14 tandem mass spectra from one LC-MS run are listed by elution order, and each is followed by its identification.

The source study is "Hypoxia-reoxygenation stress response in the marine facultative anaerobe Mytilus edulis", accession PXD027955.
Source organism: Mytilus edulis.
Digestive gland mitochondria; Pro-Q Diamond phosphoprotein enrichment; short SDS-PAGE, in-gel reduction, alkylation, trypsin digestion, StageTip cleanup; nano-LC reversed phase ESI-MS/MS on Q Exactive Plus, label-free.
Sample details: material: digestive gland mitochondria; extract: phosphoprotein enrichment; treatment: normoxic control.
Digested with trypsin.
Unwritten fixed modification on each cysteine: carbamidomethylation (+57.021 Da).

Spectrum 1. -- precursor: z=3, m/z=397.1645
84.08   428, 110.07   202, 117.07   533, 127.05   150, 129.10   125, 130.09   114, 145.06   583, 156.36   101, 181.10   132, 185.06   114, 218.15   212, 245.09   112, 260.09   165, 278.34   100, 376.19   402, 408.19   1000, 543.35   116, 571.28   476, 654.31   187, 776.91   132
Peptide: SGDDPM(ox)SEHAK (confidence 99%)
Theoretical neutral mass: 1188.4717 Da; Bonds covered: 5 of 10; Source protein: BIRC7_8 (MEDL_5967, A0A8S3Q834); Position in protein: 122-132; Protein's organism: Mytilus edulis
Marked peaks: 84.08 -> K-17 immonium | 110.07 -> H immonium | 117.07 -> a2 | 127.05 -> b2-18 | 129.10 -> y1-18 | 130.09 -> y1-17 | 145.06 -> b2 | 218.15 -> y2 | 245.09 -> int PM(ox) | 260.09 -> b3 | 376.19 -> y7-64^2 | 408.19 -> y7^2 | 571.28 -> y5 | 654.31 -> y6-64

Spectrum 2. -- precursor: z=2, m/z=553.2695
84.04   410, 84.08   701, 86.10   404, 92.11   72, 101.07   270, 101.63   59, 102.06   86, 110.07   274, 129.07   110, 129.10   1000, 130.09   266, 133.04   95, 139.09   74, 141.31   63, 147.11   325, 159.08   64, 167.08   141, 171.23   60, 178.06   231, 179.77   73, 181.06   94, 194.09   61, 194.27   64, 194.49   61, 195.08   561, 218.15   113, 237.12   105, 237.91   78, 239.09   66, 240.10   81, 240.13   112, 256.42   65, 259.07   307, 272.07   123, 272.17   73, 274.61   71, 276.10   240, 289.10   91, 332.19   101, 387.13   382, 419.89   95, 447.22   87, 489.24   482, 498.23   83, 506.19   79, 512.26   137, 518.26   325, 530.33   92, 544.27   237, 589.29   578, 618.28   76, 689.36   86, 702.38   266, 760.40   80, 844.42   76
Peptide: QM(ox)QLAADNAK (confidence 99%)
Theoretical neutral mass: 1104.5234 Da; Bonds covered: 9 of 9; Source protein: LolA-like domain-containing protein (MEDL_39701, A0A8S3T7C5); Position in protein: 651-660; Protein's organism: Mytilus edulis
Marked peaks: 84.04 -> Q-17 immonium | 84.08 -> K-17 immonium | 86.10 -> L/I immonium | 101.07 -> a1 | 129.10 -> y1-18 | 130.09 -> y1-17 | 147.11 -> y1 | 218.15 -> y2 | 259.07 -> b2-17 | 276.10 -> b2 | 332.19 -> y3 | 387.13 -> b3-17 | 447.22 -> y4 | 489.24 -> y9^2 | 518.26 -> y5 | 544.27 -> prec-18^2 | 589.29 -> y6 | 702.38 -> y7

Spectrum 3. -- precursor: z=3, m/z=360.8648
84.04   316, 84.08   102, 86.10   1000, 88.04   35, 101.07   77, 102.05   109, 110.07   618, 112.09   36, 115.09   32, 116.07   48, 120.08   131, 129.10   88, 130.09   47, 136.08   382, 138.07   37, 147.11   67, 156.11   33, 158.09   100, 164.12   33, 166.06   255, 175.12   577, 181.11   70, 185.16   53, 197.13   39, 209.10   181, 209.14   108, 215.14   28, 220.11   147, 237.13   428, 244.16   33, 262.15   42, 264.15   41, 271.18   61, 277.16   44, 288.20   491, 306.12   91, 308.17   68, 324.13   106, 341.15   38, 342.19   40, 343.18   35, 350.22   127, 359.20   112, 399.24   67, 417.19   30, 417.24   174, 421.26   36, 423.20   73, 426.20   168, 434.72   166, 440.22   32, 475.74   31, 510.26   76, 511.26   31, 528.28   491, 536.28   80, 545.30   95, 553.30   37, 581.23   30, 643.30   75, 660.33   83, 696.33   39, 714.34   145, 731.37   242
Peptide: LVHADQEIR (confidence 99%)
Theoretical neutral mass: 1079.5724 Da; Bonds covered: 7 of 8
Marked peaks: 84.04 -> E-18 immonium | 86.10 -> L/I immonium | 88.04 -> D immonium | 101.07 -> Q immonium | 102.05 -> E immonium | 110.07 -> H immonium | 112.09 -> R-17 immonium | 158.09 -> y1-17 | 175.12 -> y1 | 181.11 -> int HA-28 | 185.16 -> a2 | 209.10 -> int HA | 209.14 -> int VH-28 | 237.13 -> int VH | 271.18 -> y2-17 | 288.20 -> y2 | 308.17 -> int VHA | 324.13 -> int HAD | 350.22 -> b3 | 399.24 -> y3-18 | 417.24 -> y3 | 421.26 -> b4 | 423.20 -> int VHAD | 426.20 -> y7-17^2 | 434.72 -> y7^2 | 475.74 -> y8-17^2 | 528.28 -> y4-17 | 536.28 -> b5 | 545.30 -> y4 | 643.30 -> y5-17 | 660.33 -> y5 | 714.34 -> y6-17 | 731.37 -> y6

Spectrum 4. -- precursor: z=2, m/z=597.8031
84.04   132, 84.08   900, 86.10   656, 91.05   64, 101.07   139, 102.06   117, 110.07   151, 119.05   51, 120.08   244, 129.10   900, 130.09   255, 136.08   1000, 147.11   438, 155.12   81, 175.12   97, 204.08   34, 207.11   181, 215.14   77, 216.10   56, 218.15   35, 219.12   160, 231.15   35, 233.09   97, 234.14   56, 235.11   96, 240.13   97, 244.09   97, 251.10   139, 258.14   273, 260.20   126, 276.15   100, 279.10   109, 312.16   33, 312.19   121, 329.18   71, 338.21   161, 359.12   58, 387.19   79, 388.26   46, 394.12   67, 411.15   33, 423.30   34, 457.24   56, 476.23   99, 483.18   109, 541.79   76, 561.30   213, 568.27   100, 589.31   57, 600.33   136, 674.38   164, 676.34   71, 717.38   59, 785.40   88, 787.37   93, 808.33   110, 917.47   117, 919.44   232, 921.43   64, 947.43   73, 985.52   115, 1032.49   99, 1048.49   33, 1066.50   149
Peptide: KFDQSLAEEK (confidence 99%)
Theoretical neutral mass: 1193.5928 Da; Bonds covered: 6 of 9
Marked peaks: 84.04 -> E-18 immonium | 84.08 -> K-17 immonium | 86.10 -> L/I immonium | 101.07 -> Q immonium | 102.06 -> E immonium | 120.08 -> F immonium | 129.10 -> y1-18 | 130.09 -> y1-17 | 147.11 -> y1 | 258.14 -> y2-18 | 276.15 -> y2 | 329.18 -> int QSL | 387.19 -> y3-18 | 476.23 -> y4 | 589.31 -> y5 | 676.34 -> y6 | 787.37 -> y7-17 | 919.44 -> b8 | 1048.49 -> b9 | 1066.50 -> y9

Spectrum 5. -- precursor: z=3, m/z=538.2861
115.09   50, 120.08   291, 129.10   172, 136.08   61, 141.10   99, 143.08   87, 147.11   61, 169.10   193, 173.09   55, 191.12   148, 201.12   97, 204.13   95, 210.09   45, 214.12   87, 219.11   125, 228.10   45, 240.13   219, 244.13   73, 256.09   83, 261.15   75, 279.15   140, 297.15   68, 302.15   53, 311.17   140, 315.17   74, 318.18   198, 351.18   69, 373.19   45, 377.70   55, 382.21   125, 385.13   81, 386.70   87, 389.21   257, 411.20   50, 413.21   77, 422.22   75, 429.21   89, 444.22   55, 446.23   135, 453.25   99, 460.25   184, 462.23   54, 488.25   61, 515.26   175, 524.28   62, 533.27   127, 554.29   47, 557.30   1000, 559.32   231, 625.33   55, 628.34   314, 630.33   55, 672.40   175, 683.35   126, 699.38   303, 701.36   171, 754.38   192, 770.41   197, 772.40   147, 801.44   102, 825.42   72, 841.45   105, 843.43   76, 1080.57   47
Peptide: GGVAAPTAEGVFPPGTGK (confidence 90%)
Theoretical neutral mass: 1611.8257 Da; Bonds covered: 7 of 17; Source protein: DMBT1 (MEDL_47345, A0A8S3TWH2); Position in protein: 51-68; Protein's organism: Mytilus edulis
Marked peaks: 120.08 -> F immonium | 129.10 -> y1-18 | 147.11 -> y1 | 173.09 -> y4-17^2 | 204.13 -> y2 | 214.12 -> b3 | 453.25 -> b6 | 554.29 -> b7 | 625.33 -> b8 | 754.38 -> b9 | 841.45 -> y9-18

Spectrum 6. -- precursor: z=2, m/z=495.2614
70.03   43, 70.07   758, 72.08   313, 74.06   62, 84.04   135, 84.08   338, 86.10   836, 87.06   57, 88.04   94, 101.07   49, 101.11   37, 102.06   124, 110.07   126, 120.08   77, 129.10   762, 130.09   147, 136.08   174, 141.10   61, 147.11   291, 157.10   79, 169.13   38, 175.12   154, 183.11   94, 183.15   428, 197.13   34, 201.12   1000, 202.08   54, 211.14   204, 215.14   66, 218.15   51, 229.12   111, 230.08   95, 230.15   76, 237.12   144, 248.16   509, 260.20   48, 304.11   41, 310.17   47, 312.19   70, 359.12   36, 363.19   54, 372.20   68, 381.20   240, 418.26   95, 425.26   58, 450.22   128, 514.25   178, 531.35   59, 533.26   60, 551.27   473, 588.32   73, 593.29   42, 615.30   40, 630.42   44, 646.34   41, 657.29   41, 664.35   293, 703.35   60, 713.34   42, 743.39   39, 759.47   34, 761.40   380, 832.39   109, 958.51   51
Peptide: DLPLTSDTK (confidence 99%)
Theoretical neutral mass: 988.5077 Da; Bonds covered: 7 of 8
Marked peaks: 70.07 -> P immonium | 74.06 -> T immonium | 84.08 -> K-17 immonium | 86.10 -> L/I immonium | 88.04 -> a1 | 101.11 -> K immonium | 129.10 -> y1-18 | 130.09 -> y1-17 | 147.11 -> y1 | 183.15 -> int LP-28 | 197.13 -> int LT-18 | 201.12 -> a2 | 211.14 -> int LP | 215.14 -> int LT | 229.12 -> b2 | 230.15 -> y2-18 | 248.16 -> y2 | 304.11 -> int TSD | 312.19 -> int PLT | 363.19 -> y3 | 372.20 -> y7-18^2 | 381.20 -> y7^2 | 450.22 -> y4 | 514.25 -> int PLTSD | 533.26 -> y5-18 | 551.27 -> y5 | 615.30 -> int PLTSDT | 646.34 -> y6-18 | 664.35 -> y6 | 743.39 -> y7-18 | 761.40 -> y7

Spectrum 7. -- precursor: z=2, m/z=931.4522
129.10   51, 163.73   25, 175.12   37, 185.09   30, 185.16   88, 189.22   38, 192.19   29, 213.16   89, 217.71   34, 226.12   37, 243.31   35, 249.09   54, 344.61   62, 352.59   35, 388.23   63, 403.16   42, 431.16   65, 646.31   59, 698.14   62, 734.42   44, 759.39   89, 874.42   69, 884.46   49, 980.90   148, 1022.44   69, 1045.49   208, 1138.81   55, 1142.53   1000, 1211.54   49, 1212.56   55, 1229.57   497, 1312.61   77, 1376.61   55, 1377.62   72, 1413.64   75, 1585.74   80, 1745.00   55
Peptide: IVATTM(ox)SPGNDIEENVR (confidence 99%)
Theoretical neutral mass: 1860.8887 Da; Bonds covered: 10 of 16; Source protein: Rab5 (MEDL_33987, A0A8S3SR47); Position in protein: 182-198; Protein's organism: Mytilus edulis
Marked peaks: 175.12 -> y1 | 185.09 -> int SP | 185.16 -> a2 | 213.16 -> b2 | 249.09 -> int TM(ox) | 388.23 -> y3 | 646.31 -> y5 | 759.39 -> y6 | 874.42 -> b9 | 1045.49 -> y9 | 1142.53 -> y10 | 1211.54 -> y11-18 | 1212.56 -> y11-17 | 1229.57 -> y11 | 1312.61 -> y12-64 | 1376.61 -> y12 | 1377.62 -> y12 13C | 1413.64 -> y13-64 | 1585.74 -> y15-64

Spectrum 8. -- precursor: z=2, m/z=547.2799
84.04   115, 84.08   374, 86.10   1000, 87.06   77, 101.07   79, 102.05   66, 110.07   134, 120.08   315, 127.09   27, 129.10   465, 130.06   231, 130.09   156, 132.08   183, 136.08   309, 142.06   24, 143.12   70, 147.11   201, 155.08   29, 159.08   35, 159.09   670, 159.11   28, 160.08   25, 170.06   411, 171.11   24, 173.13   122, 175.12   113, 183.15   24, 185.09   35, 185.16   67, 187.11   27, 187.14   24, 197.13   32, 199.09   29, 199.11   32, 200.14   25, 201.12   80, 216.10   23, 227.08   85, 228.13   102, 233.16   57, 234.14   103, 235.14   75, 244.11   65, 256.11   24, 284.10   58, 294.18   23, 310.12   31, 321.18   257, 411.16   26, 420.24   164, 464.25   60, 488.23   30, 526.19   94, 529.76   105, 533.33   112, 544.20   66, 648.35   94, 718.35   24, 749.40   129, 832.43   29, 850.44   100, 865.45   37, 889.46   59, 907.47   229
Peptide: WGTTDIVSSK (confidence 99%)
Theoretical neutral mass: 1092.5451 Da; Bonds covered: 9 of 9; Source protein: Anoctamin (MEDL_22418, A0A8S3RFU4); Position in protein: 272-281; Protein's organism: Mytilus edulis
Marked peaks: 84.08 -> K-17 immonium | 86.10 -> L/I immonium | 129.10 -> y1-18 | 130.09 -> y1-17 | 147.11 -> y1 | 159.09 -> W immonium | 159.11 -> int VS-28 | 187.11 -> int VS | 234.14 -> y2 | 244.11 -> b2 | 321.18 -> y3 | 420.24 -> y4 | 533.33 -> y5 | 648.35 -> y6 | 749.40 -> y7 | 832.43 -> y8-18 | 850.44 -> y8 | 889.46 -> y9-18 | 907.47 -> y9

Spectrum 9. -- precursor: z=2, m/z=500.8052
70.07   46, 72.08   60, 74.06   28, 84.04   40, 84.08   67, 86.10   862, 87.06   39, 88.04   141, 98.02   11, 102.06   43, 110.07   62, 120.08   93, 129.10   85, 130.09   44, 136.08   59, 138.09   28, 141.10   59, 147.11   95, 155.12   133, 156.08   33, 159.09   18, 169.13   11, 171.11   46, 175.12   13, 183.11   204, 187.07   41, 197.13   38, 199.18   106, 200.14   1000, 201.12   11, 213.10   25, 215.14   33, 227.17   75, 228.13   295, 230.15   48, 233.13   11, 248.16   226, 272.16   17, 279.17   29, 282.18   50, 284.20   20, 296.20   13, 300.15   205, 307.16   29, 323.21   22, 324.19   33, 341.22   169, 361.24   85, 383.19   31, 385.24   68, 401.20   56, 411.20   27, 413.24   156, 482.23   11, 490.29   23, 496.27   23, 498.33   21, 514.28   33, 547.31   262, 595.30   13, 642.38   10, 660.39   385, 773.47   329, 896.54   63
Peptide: NLILGEITK (confidence 99%)
Theoretical neutral mass: 999.5964 Da; Bonds covered: 7 of 8; Source protein: Microtubule-associated protein futsch,Electromotor neuron-associated protein 2 (MEDL_48354, A0A8S3TQ29); Position in protein: 36-44; Protein's organism: Mytilus edulis
Marked peaks: 74.06 -> T immonium | 84.04 -> E-18 immonium | 84.08 -> K-17 immonium | 86.10 -> L/I immonium | 87.06 -> a1 | 102.06 -> E immonium | 129.10 -> y1-18 | 130.09 -> y1-17 | 147.11 -> y1 | 171.11 -> int LG | 187.07 -> int GE | 197.13 -> int IT-18 | 199.18 -> int LI-28 | 200.14 -> a2 | 215.14 -> int IT | 227.17 -> int LI | 228.13 -> b2 | 230.15 -> y2-18 | 248.16 -> y2 | 284.20 -> int ILG | 300.15 -> int LGE | 323.21 -> b3-18 | 324.19 -> b3-17 | 341.22 -> b3 | 361.24 -> y3 | 401.20 -> int GEIT | 413.24 -> int ILGE | 490.29 -> y4 | 547.31 -> y5 | 642.38 -> y6-18 | 660.39 -> y6 | 773.47 -> y7

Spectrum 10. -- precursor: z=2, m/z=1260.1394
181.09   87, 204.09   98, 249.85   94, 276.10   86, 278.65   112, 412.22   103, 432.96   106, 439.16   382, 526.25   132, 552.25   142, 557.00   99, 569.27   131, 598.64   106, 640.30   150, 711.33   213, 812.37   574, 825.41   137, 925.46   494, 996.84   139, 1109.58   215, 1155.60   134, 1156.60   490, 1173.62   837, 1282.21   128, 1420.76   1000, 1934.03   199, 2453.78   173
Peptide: QM(ox)PTIAANQQPTIAIITANYSEK (confidence 90%)
Theoretical neutral mass: 2518.2737 Da; Bonds covered: 8 of 22
Marked peaks: 276.10 -> b2 | 526.25 -> y4 | 569.27 -> b5-18 | 640.30 -> y5 | 711.33 -> y6 | 812.37 -> y7 | 825.41 -> b8-18 | 925.46 -> y8 | 1109.58 -> y10 | 1420.76 -> y13

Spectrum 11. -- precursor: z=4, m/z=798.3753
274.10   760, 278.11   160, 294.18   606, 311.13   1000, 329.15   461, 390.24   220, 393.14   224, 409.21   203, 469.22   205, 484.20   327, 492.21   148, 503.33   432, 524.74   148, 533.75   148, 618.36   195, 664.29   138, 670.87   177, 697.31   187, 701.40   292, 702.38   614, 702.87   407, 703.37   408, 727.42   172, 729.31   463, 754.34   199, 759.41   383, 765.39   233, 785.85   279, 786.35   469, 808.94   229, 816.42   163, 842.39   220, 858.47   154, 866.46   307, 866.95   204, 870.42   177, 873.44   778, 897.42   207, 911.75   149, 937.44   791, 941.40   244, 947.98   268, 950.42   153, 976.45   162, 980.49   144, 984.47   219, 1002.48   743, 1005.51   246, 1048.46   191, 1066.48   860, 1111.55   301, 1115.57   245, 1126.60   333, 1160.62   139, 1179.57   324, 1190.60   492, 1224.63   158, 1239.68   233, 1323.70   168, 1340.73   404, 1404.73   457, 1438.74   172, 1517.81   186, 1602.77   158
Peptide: EAKISNTLM(ox)HVFHSDGDLIEGDM(ox)DLSKR (confidence 90%)
Theoretical neutral mass: 3189.5071 Da; Bonds covered: 7 of 27
Marked peaks: 390.24 -> y3 | 469.22 -> y8^2 | 503.33 -> y4 | 524.74 -> y9-18^2 | 533.75 -> y9^2 | 618.36 -> y5 | 701.40 -> y6-64 | 765.39 -> y6 | 816.42 -> y7-64 | 873.44 -> y8-64 | 937.44 -> y8 | 1002.48 -> y9-64 | 1048.46 -> y9-18 | 1066.48 -> y9 | 1115.57 -> y10-64 | 1179.57 -> y10 | 1323.70 -> b12-64

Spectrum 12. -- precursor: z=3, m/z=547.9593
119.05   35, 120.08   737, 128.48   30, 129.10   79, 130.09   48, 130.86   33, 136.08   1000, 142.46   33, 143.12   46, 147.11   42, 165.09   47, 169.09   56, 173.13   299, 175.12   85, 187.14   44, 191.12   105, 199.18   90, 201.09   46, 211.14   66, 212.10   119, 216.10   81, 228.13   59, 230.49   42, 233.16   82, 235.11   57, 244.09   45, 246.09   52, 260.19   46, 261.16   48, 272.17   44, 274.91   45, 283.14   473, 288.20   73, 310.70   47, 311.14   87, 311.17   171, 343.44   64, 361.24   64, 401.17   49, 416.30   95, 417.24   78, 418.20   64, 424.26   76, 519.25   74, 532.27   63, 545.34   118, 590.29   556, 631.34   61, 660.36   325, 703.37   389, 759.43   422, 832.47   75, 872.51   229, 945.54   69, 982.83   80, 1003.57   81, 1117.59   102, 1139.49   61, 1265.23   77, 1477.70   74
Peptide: YFLTNMLVDELRK (confidence 99%)
Theoretical neutral mass: 1640.8596 Da; Bonds covered: 9 of 12; Source protein: Large ribosomal subunit protein bL17m (MEDL_42786, A0A8S3TEI0); Position in protein: 146-158; Protein's organism: Mytilus edulis
Marked peaks: 120.08 -> F immonium | 129.10 -> y1-18 | 130.09 -> y1-17 | 136.08 -> Y immonium | 147.11 -> y1 | 216.10 -> int TN | 233.16 -> int FL-28 | 246.09 -> int NM | 261.16 -> int FL | 283.14 -> a2 | 311.14 -> b2 | 416.30 -> y3 | 545.34 -> y4 | 660.36 -> y5 | 759.43 -> y6 | 872.51 -> y7 | 1003.57 -> y8 | 1117.59 -> y9

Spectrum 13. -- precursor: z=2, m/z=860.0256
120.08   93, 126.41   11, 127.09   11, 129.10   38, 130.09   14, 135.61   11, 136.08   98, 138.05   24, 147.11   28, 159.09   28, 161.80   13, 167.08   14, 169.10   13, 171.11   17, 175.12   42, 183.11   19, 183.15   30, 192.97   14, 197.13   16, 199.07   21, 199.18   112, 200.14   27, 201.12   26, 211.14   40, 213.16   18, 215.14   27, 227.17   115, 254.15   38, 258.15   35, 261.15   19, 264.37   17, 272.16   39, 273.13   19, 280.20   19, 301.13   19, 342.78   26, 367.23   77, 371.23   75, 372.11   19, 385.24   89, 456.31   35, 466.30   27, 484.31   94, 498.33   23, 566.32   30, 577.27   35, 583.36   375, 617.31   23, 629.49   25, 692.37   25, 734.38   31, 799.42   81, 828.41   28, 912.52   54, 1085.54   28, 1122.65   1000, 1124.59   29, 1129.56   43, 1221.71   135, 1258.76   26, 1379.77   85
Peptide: ILLSAVPLLSEPPTIR (confidence 99%)
Theoretical neutral mass: 1718.0342 Da; Bonds covered: 8 of 15; Source protein: Nose resistant-to-fluoxetine protein N-terminal domain-containing protein (MEDL_28749, A0A8S3S9Q0); Position in protein: 8-23; Protein's organism: Mytilus edulis
Marked peaks: 171.11 -> int AV | 175.12 -> y1 | 183.11 -> int LS-18 | 183.15 -> int PL-28 | 197.13 -> int VP | 199.18 -> a2 | 201.12 -> int LS | 211.14 -> int PL | 215.14 -> int TI | 227.17 -> b2 | 254.15 -> int LSA-18 | 258.15 -> int SAV | 272.16 -> int LSA | 371.23 -> int LSAV | 385.24 -> int LLSA | 498.33 -> b5 | 566.32 -> y5-17 | 583.36 -> y5 | 799.42 -> y7 | 912.52 -> y8 | 1122.65 -> y10 | 1221.71 -> y11 | 1379.77 -> y13

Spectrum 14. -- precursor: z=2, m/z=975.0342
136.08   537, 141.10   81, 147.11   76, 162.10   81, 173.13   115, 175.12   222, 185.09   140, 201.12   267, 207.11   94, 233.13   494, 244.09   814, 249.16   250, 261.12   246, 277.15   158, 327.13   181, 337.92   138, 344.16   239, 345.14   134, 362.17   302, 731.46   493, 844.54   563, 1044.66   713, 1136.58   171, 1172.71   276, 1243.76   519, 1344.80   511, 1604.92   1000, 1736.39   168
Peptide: DQTPYTAQSIISLLTGLK (confidence 99%)
Theoretical neutral mass: 1948.0517 Da; Bonds covered: 9 of 17; Source protein: Protein furry homolog,Protein furry,Protein furry homolog-like (MEDL_17088, A0A8S3R6R8); Position in protein: 43-60; Protein's organism: Mytilus edulis
Marked peaks: 136.08 -> Y immonium | 147.11 -> y1 | 173.13 -> int SI-28 | 201.12 -> int SI | 233.13 -> int PY-28 | 244.09 -> b2 | 261.12 -> int PY | 327.13 -> b3-18 | 344.16 -> int TPY-18 | 345.14 -> b3 | 362.17 -> int TPY | 731.46 -> y7 | 844.54 -> y8 | 1044.66 -> y10 | 1172.71 -> y11 | 1243.76 -> y12 | 1344.80 -> y13 | 1604.92 -> y15